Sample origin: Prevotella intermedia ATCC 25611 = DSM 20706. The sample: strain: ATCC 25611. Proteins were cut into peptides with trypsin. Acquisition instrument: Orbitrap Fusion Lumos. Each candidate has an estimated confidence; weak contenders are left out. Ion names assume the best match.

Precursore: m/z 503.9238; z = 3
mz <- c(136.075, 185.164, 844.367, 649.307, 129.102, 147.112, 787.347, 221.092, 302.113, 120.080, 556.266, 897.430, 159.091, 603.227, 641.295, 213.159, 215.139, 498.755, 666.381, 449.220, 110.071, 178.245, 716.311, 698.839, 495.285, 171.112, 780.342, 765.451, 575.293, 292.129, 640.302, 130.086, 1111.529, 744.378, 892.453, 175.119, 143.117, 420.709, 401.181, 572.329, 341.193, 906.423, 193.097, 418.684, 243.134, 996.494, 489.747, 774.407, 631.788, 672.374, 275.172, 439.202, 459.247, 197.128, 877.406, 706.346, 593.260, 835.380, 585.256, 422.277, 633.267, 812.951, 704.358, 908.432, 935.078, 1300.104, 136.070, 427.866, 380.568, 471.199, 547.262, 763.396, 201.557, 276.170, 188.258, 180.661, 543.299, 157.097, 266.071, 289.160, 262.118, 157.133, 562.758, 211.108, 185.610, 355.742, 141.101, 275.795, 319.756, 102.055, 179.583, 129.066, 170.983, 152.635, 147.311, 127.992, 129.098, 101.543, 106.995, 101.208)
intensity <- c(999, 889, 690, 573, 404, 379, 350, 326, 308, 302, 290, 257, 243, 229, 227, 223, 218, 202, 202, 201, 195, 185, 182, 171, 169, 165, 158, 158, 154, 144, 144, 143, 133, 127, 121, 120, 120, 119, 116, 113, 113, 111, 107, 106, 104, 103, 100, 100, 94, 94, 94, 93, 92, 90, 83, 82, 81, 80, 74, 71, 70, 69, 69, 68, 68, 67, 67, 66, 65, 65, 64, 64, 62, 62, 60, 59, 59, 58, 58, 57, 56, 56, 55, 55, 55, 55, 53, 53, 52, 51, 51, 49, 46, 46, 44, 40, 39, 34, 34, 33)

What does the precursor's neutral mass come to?
1508.750 Da. Working: subtract the proton mass 1.00728 from the m/z, then multiply by 3.

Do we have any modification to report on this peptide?
No modification to report.

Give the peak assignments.
110.071 Imm-H, 129.102 y1-H2O, 130.086 y1-NH3, 136.075 Imm-Y, 147.112 y1, 159.091 Imm-W, 185.164 a2, 213.159 b2, 292.129 int(AYG), 341.193 y3, 401.181 int(VWD), 420.709 y7++, 449.220 y8++, 498.755 y9++, 547.262 y10-H2O++, 556.266 y10++, 575.293 y5, 640.302 y11-H2O++, 649.307 y11++, 698.839 y12++, 897.430 y8, 996.494 y9, 1111.529 y10

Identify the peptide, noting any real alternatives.
IVWDVGHQAYGHK
Estimated confidence: 0.99

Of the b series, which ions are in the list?
b2.

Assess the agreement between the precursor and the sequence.
Calculation gives m/z 503.9248, hence an error of -1.9 ppm.

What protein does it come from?
1-deoxy-D-xylulose-5-phosphate synthase (dxs, A0A2A6EHL3), residues 73 to 85.

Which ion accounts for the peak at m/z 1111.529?
m/z 1111.529 corresponds to y10, i.e. the last 10 residues (DVGHQAYGHK), charge 1+.